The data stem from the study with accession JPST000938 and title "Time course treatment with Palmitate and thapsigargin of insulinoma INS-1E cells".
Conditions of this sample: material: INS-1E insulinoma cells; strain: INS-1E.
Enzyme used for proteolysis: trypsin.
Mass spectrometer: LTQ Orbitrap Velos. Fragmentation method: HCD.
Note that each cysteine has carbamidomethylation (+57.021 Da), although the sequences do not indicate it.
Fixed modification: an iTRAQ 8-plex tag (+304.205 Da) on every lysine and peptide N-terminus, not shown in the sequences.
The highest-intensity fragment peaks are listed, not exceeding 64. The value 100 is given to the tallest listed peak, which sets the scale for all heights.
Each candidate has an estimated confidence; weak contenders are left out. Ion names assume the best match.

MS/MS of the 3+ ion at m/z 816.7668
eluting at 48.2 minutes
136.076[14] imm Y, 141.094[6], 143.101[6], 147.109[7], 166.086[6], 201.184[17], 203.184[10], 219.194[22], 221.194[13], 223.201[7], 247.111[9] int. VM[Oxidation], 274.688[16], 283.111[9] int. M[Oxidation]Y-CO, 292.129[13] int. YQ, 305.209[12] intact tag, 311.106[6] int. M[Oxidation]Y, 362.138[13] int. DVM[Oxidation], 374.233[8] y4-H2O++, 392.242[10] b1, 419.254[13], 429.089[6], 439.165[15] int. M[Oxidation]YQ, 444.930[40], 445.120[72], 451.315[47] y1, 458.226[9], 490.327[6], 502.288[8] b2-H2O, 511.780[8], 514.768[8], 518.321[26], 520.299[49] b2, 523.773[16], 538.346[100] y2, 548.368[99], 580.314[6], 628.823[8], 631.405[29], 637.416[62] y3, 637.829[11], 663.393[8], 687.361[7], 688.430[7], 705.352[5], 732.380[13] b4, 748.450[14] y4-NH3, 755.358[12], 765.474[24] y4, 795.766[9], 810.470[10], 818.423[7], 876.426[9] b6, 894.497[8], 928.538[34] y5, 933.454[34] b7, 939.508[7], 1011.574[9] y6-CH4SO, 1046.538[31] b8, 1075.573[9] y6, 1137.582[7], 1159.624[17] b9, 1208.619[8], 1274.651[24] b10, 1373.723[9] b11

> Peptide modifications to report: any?
Yes (oxidation on M12).

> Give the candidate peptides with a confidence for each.
1) SQPDGSGLLDVM[Oxidation]YQVSK 0.99

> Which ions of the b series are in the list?
b1, b2, b4, b6, b7, b8, b9, b10 and b11.

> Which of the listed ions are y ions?
y1, y2, y3, y4, y5 and y6.

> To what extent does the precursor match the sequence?
The expected m/z is 816.7682, making the error -1.7 ppm.